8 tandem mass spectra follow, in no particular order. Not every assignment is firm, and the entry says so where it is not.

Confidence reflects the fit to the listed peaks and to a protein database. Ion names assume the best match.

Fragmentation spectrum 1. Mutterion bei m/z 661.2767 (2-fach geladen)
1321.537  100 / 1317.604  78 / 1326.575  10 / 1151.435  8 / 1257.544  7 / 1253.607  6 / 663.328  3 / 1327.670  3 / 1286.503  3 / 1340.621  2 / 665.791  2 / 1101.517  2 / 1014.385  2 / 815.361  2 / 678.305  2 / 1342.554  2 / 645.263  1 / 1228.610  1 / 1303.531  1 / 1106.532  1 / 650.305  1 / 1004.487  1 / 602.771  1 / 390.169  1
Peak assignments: y8 at 1014.385, y9 at 1151.435, precursor at 1321.537
Putative peptide: GLHC(cam)M(ox)C(cam)TVGDR (0.60); or anything else (0.40)

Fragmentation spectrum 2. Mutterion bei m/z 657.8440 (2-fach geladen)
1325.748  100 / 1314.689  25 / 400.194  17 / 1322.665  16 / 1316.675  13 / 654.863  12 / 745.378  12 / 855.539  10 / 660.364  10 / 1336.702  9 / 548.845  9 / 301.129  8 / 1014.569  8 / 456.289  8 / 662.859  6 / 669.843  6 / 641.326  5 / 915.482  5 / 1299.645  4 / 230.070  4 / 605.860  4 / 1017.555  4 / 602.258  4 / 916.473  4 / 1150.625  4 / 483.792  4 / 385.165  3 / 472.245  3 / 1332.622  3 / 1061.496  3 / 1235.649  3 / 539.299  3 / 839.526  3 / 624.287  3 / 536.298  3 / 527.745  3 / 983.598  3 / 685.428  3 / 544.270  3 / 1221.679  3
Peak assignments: y7 at 745.378, y9 at 915.482, b2 at 301.129, b3 at 400.194
Putative peptide: YHVAVAEAGELR (0.90)
Precursor error: +0.5 ppm | Bonds covered: 3 of 11

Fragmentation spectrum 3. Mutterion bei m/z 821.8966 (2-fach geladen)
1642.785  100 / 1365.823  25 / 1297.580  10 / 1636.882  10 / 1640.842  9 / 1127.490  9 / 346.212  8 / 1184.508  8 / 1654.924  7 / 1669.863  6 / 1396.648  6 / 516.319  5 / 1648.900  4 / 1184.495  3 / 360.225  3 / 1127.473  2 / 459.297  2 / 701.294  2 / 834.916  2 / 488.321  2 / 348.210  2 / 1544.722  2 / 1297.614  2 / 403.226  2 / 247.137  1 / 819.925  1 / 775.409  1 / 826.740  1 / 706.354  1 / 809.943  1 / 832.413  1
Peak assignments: y6 at 701.294, y10 at 1127.473, y11 at 1184.495, y12 at 1297.580, y13 at 1396.648, b3 at 346.212, b4 at 459.297, b5 at 516.319, a5 at 488.321, precursor at 1642.785
Putative peptide: VFVLGPEAEAC(cam)HEGK (0.90)
Precursor error: -2.1 ppm | Bonds covered: 5 of 14

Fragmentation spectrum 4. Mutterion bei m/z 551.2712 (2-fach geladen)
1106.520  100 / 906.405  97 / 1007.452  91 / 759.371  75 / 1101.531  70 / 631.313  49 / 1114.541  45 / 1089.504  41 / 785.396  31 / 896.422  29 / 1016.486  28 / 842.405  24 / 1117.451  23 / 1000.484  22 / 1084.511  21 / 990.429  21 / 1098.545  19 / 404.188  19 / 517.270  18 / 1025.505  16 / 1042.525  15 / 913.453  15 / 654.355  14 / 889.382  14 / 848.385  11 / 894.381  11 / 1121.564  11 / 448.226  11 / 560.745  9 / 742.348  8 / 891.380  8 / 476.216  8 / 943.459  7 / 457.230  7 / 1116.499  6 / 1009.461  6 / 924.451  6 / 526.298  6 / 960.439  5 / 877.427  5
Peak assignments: y4 at 526.298, y5 at 654.355, y6 at 785.396, y7 at 913.453, y7^2 at 457.230, y8 at 1000.484, y7-NH3 at 896.422, y7-H2O^2 at 448.226, precursor at 1101.531
Putative peptide: TSQMQELHK (0.90)
Precursor error: -0.5 ppm | Bonds covered: 5 of 8

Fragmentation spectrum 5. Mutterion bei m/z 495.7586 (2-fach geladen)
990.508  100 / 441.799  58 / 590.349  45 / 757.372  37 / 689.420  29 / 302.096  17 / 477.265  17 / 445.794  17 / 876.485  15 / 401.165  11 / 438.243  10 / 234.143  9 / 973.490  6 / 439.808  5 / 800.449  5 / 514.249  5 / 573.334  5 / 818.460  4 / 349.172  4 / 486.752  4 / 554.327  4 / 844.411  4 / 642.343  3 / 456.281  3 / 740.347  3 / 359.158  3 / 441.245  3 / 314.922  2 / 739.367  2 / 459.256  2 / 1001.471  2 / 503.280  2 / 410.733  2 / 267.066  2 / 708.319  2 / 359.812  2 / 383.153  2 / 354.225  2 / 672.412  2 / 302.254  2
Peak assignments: y2 at 234.143, y3 at 349.172, y4 at 477.265, y5 at 590.349, y6 at 689.420, y7 at 818.460, y8^2 at 438.243, b3 at 302.096, b4 at 401.165, b5 at 514.249, b6 at 642.343, b7 at 757.372, y4-H2O at 459.256, y7-H2O at 800.449, b4-H2O at 383.153, b7-H2O at 739.367, b7-NH3 at 740.347, precursor-H2O^2 at 486.752, precursor at 990.508, internal VIKD at 456.281
Putative peptide: DGEVIKDSK (0.99)
Precursor error: -0.3 ppm | Bonds covered: 7 of 8

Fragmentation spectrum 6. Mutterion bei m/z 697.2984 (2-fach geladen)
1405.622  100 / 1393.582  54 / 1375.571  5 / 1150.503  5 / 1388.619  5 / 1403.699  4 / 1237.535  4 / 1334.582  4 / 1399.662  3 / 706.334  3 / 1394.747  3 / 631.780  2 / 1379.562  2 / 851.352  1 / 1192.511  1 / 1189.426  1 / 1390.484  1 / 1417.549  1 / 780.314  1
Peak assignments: y10^2 at 631.780, precursor at 1393.582
Putative peptide: MHTEEAPYQC(cam)K (0.60); or anything else (0.40)

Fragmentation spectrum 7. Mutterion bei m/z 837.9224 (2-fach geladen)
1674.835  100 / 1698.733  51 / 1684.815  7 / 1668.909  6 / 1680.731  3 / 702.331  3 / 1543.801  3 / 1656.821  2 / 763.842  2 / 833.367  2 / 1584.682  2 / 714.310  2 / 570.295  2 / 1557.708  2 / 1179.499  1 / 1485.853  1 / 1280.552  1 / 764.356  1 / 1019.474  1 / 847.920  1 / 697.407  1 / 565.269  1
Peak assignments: y14 at 1543.801, b5 at 570.295, precursor at 1674.835
Putative peptide: MPIDLVIDERDGSSK (0.60); or anything else (0.40)

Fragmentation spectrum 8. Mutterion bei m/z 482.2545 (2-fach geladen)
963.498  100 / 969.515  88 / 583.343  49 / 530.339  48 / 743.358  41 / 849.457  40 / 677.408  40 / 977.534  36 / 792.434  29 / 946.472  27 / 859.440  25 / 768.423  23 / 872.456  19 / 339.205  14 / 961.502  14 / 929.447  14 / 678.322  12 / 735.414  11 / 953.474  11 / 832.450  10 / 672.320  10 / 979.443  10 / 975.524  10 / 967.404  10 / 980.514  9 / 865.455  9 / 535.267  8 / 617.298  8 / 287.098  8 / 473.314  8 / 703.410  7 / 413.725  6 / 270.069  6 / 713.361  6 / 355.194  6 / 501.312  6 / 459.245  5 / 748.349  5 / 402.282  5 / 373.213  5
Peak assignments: y3 at 402.282, y4 at 473.314, y5 at 530.339, y6 at 677.408, y6^2 at 339.205, y7 at 792.434, y8 at 849.457, b3 at 287.098, b3-NH3 at 270.069, precursor at 963.498
Putative peptide: NGDFGAVKR (0.99)
Precursor error: +1.1 ppm | Bonds covered: 6 of 8

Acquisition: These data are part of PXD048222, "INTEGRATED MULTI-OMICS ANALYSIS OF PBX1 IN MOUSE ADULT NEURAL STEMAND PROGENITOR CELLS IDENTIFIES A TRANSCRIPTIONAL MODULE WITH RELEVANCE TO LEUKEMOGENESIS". organism=Mus musculus. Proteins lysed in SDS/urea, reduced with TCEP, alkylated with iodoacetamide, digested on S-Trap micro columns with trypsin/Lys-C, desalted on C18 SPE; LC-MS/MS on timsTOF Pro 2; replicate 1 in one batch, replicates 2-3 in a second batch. Digested with trypsin. The peptides were measured on timsTOF Pro 2. The peak lists were processed by MaxQuant, which moves fragments of known charge to their 1+ m/z.